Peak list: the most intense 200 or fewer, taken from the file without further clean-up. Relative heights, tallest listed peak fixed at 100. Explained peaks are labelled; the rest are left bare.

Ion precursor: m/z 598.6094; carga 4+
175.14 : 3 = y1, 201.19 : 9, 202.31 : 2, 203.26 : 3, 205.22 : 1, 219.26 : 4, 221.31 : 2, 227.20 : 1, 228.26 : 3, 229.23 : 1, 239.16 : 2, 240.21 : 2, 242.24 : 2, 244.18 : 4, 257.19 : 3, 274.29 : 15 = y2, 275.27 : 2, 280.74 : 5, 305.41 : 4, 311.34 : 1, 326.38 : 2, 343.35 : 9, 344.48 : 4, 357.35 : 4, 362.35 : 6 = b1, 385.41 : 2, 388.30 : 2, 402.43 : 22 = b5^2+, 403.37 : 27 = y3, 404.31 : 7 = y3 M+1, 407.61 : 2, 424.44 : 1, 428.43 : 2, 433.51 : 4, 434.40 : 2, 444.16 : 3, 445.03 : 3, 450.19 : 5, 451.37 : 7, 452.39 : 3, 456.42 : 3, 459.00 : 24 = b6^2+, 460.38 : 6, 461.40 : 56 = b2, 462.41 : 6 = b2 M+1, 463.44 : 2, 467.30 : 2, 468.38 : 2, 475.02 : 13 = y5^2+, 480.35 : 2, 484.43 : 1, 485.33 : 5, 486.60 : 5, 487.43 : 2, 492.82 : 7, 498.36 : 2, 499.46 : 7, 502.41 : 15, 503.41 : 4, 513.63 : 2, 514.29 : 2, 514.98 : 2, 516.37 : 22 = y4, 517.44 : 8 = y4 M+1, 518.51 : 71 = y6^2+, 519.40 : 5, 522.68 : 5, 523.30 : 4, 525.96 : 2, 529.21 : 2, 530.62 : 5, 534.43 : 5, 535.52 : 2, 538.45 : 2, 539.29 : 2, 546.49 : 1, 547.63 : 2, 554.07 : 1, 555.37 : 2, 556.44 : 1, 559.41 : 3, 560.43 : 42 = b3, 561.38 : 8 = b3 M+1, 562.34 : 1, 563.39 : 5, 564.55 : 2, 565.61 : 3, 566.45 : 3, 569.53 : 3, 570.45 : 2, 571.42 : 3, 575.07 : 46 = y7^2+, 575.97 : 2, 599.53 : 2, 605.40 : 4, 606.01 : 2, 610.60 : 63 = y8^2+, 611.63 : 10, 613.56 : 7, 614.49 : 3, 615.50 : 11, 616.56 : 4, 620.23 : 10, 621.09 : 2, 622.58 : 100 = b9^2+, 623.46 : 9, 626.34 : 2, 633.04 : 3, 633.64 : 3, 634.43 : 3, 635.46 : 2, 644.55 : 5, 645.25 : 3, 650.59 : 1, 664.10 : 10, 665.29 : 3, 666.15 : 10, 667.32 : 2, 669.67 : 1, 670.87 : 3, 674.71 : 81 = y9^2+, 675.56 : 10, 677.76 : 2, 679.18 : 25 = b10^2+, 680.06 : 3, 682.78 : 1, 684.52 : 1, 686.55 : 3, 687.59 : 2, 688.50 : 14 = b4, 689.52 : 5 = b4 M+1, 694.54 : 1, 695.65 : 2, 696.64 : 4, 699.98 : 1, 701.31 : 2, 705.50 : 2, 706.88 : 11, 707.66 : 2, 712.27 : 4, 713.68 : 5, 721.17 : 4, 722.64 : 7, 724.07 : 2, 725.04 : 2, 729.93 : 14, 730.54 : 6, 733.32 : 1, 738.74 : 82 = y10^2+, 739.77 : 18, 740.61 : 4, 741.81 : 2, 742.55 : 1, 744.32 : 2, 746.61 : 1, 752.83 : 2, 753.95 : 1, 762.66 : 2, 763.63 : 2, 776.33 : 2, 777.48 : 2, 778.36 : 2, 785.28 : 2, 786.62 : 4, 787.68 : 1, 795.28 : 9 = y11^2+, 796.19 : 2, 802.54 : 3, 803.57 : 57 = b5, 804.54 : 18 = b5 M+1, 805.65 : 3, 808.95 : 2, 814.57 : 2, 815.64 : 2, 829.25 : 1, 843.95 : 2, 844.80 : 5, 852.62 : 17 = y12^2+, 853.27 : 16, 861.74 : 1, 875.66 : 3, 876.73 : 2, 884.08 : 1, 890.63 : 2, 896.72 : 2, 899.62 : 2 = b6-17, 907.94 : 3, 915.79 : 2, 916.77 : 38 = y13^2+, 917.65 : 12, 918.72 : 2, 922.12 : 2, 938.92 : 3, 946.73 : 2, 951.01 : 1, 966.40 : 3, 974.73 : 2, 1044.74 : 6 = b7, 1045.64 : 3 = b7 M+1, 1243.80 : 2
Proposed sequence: (+304.21)-GVVQDLQQAISK(+304.21)LEVR
P(correct): 99%
Modifications: an iTRAQ 8-plex tag on the N-terminus and an iTRAQ 8-plex tag on K12
Chemical formula: C91[13C]14H183N29[15N]2O31
Precursor mass error: -0.9 ppm
Explained intensity: 61%
Bonds covered: 15 of 15
Observed mass: 2390.408 Da
Order not fixed by the main ion series: none

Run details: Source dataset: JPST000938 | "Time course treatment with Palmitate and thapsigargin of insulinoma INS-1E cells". Species: Rattus rattus. Experimental condition: material: INS-1E insulinoma cells; strain: INS-1E. The proteins were cleaved with trypsin. The spectra come from LTQ Orbitrap Velos, and fragmentation was by CID. Fragment tolerance: 0.5 m/z.